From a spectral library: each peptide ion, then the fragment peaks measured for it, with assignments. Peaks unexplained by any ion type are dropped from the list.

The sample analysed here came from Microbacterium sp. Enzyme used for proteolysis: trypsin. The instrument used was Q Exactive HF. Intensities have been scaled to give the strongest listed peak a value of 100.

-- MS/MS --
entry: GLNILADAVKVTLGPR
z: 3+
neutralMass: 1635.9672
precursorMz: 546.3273
Product m/z  intensity [%]  label
143.118  100  a2
157.134  4  int LA-CO
171.113  28  b2
175.120  9  y1
185.129  3  int LA
187.072  4  int AD
199.181  5  int IL-CO
200.140  33  int LN-CO
227.176  3  int IL
228.135  21  int LN
258.108  10  int ADA
285.155  21  b3
300.156  5  int LAD
329.193  10  y3
341.217  4  int LNI
371.190  3  int LADA
442.278  4  y4
543.326  16  y5
642.393  20  y6
770.488  24  y7
869.554  3  y8
940.587  5  y9
1055.625  9  y10
1126.653  12  y11
1239.758  5  y12
Probability: 99%

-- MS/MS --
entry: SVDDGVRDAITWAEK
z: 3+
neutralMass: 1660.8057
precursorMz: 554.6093
Product m/z  intensity [%]  label
129.102  12  y1-H2O
130.087  6  y1-NH3
147.113  12  y1
159.092  13  W immonium
159.113  100  a2
173.093  2  int AE-CO
187.108  14  b2
201.087  2  int AE
258.145  8  y2-H2O
276.155  7  y2
288.084  1  int DDG
347.193  8  y3
533.273  4  y4
623.334  1  y11++
634.327  4  y5
738.361  3  y13++
Probability: 99%

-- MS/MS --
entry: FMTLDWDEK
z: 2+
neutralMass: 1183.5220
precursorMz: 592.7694
Product m/z  intensity [%]  label
84.081  7  K-NH3 immonium
86.097  100  L/I immonium
104.053  7  M immonium
120.081  96  F immonium
129.103  10  y1-H2O
147.113  6  y1
159.092  7  W immonium
251.121  57  a2
258.145  8  y2-H2O
276.155  10  y2
279.116  6  b2
330.164  6  int TLD
391.183  8  y3
577.260  10  y4
692.292  8  y5
906.420  32  y7
Probability: 99%

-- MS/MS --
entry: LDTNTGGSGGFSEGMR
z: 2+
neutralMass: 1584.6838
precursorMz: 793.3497
Product m/z  intensity [%]  label
175.118  19  y1
201.123  19  a2
216.098  82  int TGG
229.118  85  b2
317.147  24  int TNT
363.180  48  y3
579.251  22  y5
840.370  26  y8
927.401  21  y9
984.418  56  y10
985.424  66  y10 iso1
1041.455  100  y11
1142.499  27  y12
Probability: 99%